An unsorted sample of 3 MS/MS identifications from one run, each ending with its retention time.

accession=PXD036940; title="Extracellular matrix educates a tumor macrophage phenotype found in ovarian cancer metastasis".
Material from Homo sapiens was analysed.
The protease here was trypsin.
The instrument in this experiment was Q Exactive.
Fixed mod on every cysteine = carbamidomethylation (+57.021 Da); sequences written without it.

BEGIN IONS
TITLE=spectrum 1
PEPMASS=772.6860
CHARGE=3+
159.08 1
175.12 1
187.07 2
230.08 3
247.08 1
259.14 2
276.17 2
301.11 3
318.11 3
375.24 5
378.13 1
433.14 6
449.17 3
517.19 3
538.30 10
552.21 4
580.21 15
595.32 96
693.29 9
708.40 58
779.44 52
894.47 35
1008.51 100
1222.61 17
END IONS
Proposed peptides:
1. DAMDFINDATDVNDALGYVTR, 99%
Explained peaks: 175.12 (y1), 276.17 (y2), 375.24 (y3), 538.30 (y4), 595.32 (y5), 708.40 (y6), 779.44 (y7), 894.47 (y8), 1008.51 (y9), 1222.61 (y11), 187.07 (b2), 318.11 (b3), 433.14 (b4), 580.21 (b5), 693.29 (b6), 259.14 (y2-NH3), 159.08 (a2), 552.21 (a5), 230.08 (internal ND), 247.08 (internal MD), 301.11 (internal NDA)
Retention time: 124.6 min

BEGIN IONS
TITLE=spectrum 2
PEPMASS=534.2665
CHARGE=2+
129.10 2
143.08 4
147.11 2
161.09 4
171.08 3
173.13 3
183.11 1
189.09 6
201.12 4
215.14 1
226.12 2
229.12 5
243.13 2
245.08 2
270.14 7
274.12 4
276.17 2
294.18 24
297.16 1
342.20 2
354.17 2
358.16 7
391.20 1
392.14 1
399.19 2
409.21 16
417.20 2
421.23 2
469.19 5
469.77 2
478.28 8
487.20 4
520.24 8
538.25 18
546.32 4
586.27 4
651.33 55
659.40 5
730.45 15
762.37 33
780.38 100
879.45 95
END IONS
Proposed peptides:
1. STVELEDFK, 99%
Explained peaks: 147.11 (y1), 294.18 (y2), 409.21 (y3), 538.25 (y4), 651.33 (y5), 780.38 (y6), 879.45 (y7), 189.09 (b2), 417.20 (b4), 129.10 (y1-H2O), 276.17 (y2-H2O), 391.20 (y3-H2O), 520.24 (y4-H2O), 762.37 (y6-H2O), 171.08 (b2-H2O), 270.14 (b3-H2O), 399.19 (b4-H2O), 161.09 (a2), 173.13 (internal TV-CO), 183.11 (internal TV-H2O), 201.12 (internal TV), 215.14 (internal EL-CO), 229.12 (internal VE), 243.13 (internal EL), 245.08 (internal ED), 342.20 (internal VEL), 358.16 (internal LED), 392.14 (internal EDF), 487.20 (internal ELED)
Retention time: 62.4 min

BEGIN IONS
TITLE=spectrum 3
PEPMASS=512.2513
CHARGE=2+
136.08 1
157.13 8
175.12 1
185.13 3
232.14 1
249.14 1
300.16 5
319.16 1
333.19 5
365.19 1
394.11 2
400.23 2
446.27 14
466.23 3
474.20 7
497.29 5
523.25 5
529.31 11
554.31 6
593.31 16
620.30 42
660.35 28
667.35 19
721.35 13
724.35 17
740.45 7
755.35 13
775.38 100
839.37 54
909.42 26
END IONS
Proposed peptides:
1. ALDMM(ox)LTGR, 98%
Explained peaks: 175.12 (y1), 232.14 (y2), 333.19 (y3), 446.27 (y4), 593.31 (y5), 724.35 (y6), 839.37 (y7), 185.13 (b2), 300.16 (b3), 529.31 (y5-CH4SO), 660.35 (y6-CH4SO), 775.38 (y7-CH4SO), 157.13 (a2), 394.11 (internal DMM(ox))
Retention time: 59.9 min